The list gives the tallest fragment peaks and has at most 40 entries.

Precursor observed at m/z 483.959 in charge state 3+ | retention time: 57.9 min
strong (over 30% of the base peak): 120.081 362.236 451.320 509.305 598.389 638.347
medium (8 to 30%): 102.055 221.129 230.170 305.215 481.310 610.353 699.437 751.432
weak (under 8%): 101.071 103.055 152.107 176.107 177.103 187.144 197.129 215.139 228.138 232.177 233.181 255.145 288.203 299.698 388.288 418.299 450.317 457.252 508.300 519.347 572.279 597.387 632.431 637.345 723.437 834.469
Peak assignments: 451.32 is y1 +K[TMTpro], 598.39 is y2 +F, 299.70 is y2 2+, 699.44 is y3 +T, 362.24 is b1 +[TMTpro]-G, 509.31 is b2 +F, 638.35 is b3 +E, 751.43 is b4 +L, 834.47 is b5-H2O, 481.31 is a2, 610.35 is a3, 723.44 is a4, 187.14 is int. LT-CO, 197.13 is int. LT-H2O, 215.14 is int. LT, 102.06 is imm E, 120.08 is imm F, 305.22 is tag ion
Peptide: [TMTpro]-GFELTFK[TMTpro]
Probability: 0.99
PTMs: a TMTpro tag on the N-terminus and a TMTpro tag on K7
Matched intensity: 84%
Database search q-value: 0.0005
Protein match: Dolichyl-diphosphooligosaccharide--protein glycosyltransferase 48 kDa subunit (DDOST, P39656)
Protein's organism: Homo sapiens
Precursor neutral mass: 1448.855 Da
Order taken from the database: none

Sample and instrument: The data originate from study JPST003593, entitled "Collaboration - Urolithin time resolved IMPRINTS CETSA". Derived from Homo sapiens. Proteolytic enzyme: trypsin. Acquisition: HCD on Q Exactive.